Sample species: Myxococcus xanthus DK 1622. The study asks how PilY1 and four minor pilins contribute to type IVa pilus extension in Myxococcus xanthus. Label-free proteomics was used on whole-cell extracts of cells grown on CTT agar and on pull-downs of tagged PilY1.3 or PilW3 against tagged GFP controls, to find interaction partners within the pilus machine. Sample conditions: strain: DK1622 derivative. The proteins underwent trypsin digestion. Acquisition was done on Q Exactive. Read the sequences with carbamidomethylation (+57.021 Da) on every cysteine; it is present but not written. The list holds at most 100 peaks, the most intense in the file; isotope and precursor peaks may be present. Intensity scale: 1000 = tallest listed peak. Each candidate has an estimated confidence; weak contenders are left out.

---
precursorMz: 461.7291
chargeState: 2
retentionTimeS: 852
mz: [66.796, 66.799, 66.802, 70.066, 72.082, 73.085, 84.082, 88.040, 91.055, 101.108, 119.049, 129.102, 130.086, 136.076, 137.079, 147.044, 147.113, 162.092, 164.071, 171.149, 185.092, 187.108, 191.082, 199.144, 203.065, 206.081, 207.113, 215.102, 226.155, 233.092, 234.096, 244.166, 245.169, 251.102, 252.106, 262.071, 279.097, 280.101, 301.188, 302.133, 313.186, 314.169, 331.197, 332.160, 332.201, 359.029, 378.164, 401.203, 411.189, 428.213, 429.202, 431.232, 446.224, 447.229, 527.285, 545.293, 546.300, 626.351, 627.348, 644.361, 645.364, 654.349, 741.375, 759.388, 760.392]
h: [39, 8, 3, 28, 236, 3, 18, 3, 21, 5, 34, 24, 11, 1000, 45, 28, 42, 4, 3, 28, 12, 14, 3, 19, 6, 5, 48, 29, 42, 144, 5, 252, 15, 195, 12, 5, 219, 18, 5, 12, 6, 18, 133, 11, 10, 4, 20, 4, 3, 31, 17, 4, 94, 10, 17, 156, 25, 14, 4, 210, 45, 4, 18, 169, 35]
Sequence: YDVVDSPK
Match probability: 0.99
Other candidates: none close
Modifications: none
Elemental formula: C41H63N9O15
Theoretical neutral mass: 921.4444 Da
Matched intensity: 89%
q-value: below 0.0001
Neutral mass: 921.444 Da
Ions assigned: 136.08 imm. Y, 244.17 y2+, 72.08 imm. V, 279.10 b2+, 644.36 y6+, 251.10 a2+, 759.39 y7+, 545.29 y5+, 331.20 y3+, 446.22 y4+, 137.08 imm. Y iso1, 645.36 y6+ iso1, 147.11 y1+, 226.16 y2-H2O+, 760.39 y7+ iso1, 428.21 y4-H2O+, 215.10 y4-NH3++, 70.07 imm. P, 171.15 internal-VV-CO, 546.30 y5+ iso1, 129.10 y1-H2O+, 378.16 b3+, 199.14 internal-VV, 84.08 imm. K-NH3, 314.17 y3-NH3+, 280.10 b2+ iso1, 741.38 y7-H2O+, 429.20 y4-NH3+, 527.29 y5-H2O+, 245.17 y2+ iso1, 626.35 y6-H2O+, 185.09 internal-SP, 302.13 internal-VDS, 252.11 a2+ iso1, 130.09 y1-NH3+, 447.23 y4+ iso1, 332.20 y3+ iso1, 313.19 y3-H2O+, 203.07 internal-DS, 101.11 imm. K, 401.20 internal-VVDS, 73.09 imm. V iso1, 88.04 imm. D